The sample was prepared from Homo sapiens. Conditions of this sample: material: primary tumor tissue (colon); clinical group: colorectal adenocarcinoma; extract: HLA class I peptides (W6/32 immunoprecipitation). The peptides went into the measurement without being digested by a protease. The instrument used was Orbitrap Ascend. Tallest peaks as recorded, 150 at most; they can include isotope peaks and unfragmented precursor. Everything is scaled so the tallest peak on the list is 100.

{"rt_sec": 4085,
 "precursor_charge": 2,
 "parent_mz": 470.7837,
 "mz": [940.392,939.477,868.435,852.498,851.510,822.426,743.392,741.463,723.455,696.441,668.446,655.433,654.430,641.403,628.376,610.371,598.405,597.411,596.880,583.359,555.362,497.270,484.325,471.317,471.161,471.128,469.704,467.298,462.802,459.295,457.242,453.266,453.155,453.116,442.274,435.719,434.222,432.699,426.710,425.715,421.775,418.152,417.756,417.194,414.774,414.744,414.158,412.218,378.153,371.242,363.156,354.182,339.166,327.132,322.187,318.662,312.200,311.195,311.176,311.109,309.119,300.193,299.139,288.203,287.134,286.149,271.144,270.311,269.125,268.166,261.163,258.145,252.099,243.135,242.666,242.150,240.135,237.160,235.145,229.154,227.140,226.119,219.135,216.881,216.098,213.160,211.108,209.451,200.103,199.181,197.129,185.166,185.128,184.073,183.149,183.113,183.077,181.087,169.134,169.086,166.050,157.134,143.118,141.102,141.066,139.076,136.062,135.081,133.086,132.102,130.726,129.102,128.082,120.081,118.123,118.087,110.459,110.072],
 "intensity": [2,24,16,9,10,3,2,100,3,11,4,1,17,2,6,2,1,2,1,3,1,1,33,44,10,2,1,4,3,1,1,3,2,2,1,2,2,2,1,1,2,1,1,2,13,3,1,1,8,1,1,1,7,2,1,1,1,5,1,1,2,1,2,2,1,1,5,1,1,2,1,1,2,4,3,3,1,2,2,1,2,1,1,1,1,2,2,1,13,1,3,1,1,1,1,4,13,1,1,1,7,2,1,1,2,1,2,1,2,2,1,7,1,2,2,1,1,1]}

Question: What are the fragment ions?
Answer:
132.102,y1
169.134,int(PV-CO)
183.077,b2-NH3
197.129,int(PV)
200.103,b2
216.098,int(QS)
240.135,int(SGL-H2O)
242.666,y4 2+
258.145,int(SGL)
268.166,int(GLP)
269.125,b3-H2O
287.134,b3
288.203,y2
327.132,b4-NH3
457.242,b5
467.298,y4-NH3
484.325,y4
597.411,y5
654.430,y6
655.433,y6 13C
723.455,y7-H2O
741.463,y7
851.510,y8-H2O
852.498,y8-NH3

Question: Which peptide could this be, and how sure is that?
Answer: AQSGLPVRI 0.99

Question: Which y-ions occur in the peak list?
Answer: y1, y2, y4, y5, y6 and y7.

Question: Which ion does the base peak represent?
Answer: The m/z 741.463 peak is y7, meaning the last 7 residues (SGLPVRI), charge 1+.

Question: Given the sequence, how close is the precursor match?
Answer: The calculated m/z equals 470.7824; accordingly, the error equals +2.8 ppm.

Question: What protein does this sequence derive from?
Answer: RalBP1-associated Eps domain-containing protein 2 (REPS2, Q8NFH8), residues 119 to 127.